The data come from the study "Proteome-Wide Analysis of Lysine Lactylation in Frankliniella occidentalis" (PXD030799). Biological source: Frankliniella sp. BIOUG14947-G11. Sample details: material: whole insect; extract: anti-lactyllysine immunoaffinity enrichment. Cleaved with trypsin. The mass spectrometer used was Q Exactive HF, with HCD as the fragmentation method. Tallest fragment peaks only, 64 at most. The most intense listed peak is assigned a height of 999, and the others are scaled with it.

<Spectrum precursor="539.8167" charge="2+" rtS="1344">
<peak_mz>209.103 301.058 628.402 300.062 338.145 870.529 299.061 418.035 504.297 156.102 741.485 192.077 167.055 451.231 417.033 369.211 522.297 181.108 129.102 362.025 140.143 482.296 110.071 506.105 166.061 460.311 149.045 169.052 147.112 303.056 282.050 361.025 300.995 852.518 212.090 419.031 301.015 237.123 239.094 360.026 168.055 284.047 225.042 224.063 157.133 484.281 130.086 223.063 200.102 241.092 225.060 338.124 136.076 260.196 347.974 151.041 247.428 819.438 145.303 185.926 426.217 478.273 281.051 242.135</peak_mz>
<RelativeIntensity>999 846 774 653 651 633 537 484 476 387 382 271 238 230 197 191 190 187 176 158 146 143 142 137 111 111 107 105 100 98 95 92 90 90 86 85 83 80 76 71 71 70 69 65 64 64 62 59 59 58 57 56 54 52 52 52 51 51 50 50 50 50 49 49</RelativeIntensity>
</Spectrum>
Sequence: HALEPAK[Lactyl]IK, moderate; alternatively HAELPAK[Lactyl]IK, very low
Measured neutral mass: 1077.619 Da
Fragment assignments (first sequence): 110.071 Imm-H, 129.102 y1-H2O, 130.086 y1-NH3, 147.112 y1, 181.108 a2, 209.103 b2, 260.196 y2, 369.211 internal-PAK[Lactyl], 451.231 b4, 460.311 y3, 482.296 internal-PAK[Lactyl]I, 628.402 y5, 819.438 b7, 852.518 y7-H2O, 870.529 y7